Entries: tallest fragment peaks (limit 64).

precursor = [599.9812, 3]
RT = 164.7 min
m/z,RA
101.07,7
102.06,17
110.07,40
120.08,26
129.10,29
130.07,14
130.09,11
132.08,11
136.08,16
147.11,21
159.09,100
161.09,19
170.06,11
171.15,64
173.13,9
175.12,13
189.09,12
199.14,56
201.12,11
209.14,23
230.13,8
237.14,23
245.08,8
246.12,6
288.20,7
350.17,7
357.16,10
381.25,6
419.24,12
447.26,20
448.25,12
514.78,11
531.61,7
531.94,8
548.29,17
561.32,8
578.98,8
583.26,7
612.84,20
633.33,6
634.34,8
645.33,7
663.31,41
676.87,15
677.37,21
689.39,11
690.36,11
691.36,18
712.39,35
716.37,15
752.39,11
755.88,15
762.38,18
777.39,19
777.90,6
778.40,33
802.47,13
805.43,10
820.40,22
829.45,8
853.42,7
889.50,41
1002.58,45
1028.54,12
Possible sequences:
* TSWAGAPVHLGQ(+0.98)GQFLK	tentative
* TSWAGAPVHLGQGQ(+0.98)FLK	speculative
The peaks do not settle the modification site.
Source protein: Nestin (NES, P48681); Location: 1589-1605; Protein's organism: Homo sapiens; Precursor neutral mass: 1796.922 Da
Peaks accounted for under the best match: {"Imm-Q": 101.07, "Imm-H": 110.07, "Imm-F": 120.08, "y1-H2O": 129.10, "y1-NH3": 130.09, "y1": 147.11, "Imm-W": 159.09, "a2": 161.09, "b2": 189.09, "b3-H2O": 357.16, "y9 2+": 514.78, "y11 2+": 612.84, "PVHLGQ(+0.98) internal": 633.33, "y13 2+": 676.87, "y13 2+ M+1": 677.37, "y14 2+": 712.39, "y7": 778.40, "y15 2+": 805.43, "y9": 1028.54}

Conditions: The sample was taken from Homo sapiens. Conditions of this sample: material: cells; extract: HLA class I bound peptides (immunoprecipitation); fraction: SCX fraction 3. Fragment ions were generated by HCD.